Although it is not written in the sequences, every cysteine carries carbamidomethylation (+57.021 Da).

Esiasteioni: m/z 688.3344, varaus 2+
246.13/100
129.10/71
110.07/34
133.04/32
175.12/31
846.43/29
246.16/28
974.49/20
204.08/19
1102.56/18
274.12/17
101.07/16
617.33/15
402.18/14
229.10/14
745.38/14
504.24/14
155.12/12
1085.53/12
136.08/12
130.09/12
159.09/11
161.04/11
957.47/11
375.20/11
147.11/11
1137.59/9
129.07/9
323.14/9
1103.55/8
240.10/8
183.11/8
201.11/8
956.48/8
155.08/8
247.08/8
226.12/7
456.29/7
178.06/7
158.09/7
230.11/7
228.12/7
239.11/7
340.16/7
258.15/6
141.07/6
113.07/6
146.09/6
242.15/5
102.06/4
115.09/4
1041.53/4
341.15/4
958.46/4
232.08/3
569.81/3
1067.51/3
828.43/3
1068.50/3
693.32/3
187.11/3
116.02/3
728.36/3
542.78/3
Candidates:
1) CLQQTQIEEAR (almost certain)
Elemental formula: C55H94N18O21S; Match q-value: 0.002; Species: Homo sapiens; Observed mass: 1374.654 Da; Cleavage: one end was not made by the enzyme; Order not shown by the fragments: C1-L2
Peak labels:
* 175.12 = y1
* 246.16 = y2
* 375.20 = y3
* 504.24 = y4
* 617.33 = y5
* 745.38 = y6
* 846.43 = y7
* 974.49 = y8
* 1102.56 = y9
* 274.12 = b2
* 402.18 = b3
* 158.09 = y1-NH3
* 728.36 = y6-NH3
* 828.43 = y7-H2O
* 956.48 = y8-H2O
* 957.47 = y8-NH3
* 1085.53 = y9-NH3
* 542.78 = y9-H2O^2+
* 133.04 = a1
* 246.13 = a2
* 230.11 = internal QT
* 242.15 = internal LQ
* 101.07 = immonium Q
* 102.06 = immonium E

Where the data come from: The biological material was derived from Homo sapiens. Cleavage enzyme: trypsin. Instrument = Q Exactive; fragmentation = HCD.